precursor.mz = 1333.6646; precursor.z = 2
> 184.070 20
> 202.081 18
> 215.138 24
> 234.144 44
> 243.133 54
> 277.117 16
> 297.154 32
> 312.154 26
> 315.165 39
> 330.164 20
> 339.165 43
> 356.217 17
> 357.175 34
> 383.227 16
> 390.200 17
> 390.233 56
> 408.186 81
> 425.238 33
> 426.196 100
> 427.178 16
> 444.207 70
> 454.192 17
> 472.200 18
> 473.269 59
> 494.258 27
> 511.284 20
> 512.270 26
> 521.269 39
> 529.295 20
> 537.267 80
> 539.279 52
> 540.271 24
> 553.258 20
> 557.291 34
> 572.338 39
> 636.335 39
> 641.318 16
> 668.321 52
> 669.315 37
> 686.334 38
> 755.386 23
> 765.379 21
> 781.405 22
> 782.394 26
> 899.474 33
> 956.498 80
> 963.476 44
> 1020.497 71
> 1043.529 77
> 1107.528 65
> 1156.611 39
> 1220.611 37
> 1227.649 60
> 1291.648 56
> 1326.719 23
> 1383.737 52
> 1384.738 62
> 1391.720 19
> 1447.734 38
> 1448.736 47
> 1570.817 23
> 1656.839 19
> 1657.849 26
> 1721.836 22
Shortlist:
  ELNSIELFSWGVALSGPTEVM[Oxidation]GVSK (99%)
Formula: C119H188N28O39S
Backbone bonds with an ion: 16 of 24
Species: Flavobacterium johnsoniae
Residues whose order the peaks leave open: E1-L2, L7-W10, G11-V12, P17-T18, G22-V23, S24-K25
Fragment assignments: {"184.070": "internal NS-H2O", "202.081": "internal NS", "215.138": "a(2)", "234.144": "y(2)", "243.133": "b(2)", "297.154": "internal LNS-H2O", "312.154": "internal SIE-H2O", "315.165": "internal LNS", "330.164": "internal SIE", "339.165": "b(3)-H2O", "356.217": "internal IEL", "357.175": "b(3)", "390.200": "internal ELF", "390.233": "y(4)", "426.196": "b(4)-H2O", "427.178": "b(4)-NH3", "444.207": "b(4)", "473.269": "y(5)-CH4SO", "529.295": "a(5)", "537.267": "y(5)", "539.279": "b(5)-H2O", "557.291": "b(5)", "572.338": "y(6)-CH4SO", "636.335": "y(6)", "668.321": "b(6)-H2O", "686.334": "b(6)", "765.379": "y(7)", "781.405": "b(7)-H2O", "782.394": "b(7)-NH3", "899.474": "y(9)-CH4SO", "956.498": "y(10)-CH4SO", "963.476": "y(9)", "1020.497": "y(10)", "1043.529": "y(11)-CH4SO", "1107.528": "y(11)", "1156.611": "y(12)-CH4SO", "1220.611": "y(12)", "1227.649": "y(13)-CH4SO", "1291.648": "y(13)", "1326.719": "y(14)-CH4SO", "1383.737": "y(15)-CH4SO", "1384.738": "y(15)-CH4SO iso1", "1447.734": "y(15)", "1448.736": "y(15) iso1", "1656.839": "y(17)-CH4SO", "1657.849": "y(17)-CH4SO iso1"}

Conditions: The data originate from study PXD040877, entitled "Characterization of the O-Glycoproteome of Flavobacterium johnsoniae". Sample species: Flavobacterium johnsoniae UW101. Experimental condition: strain: UW101; material: soluble fraction; extract: SDS-PAGE gel bands, trypsin digest. The digest was prepared with trypsin. Run on Orbitrap Fusion Lumos.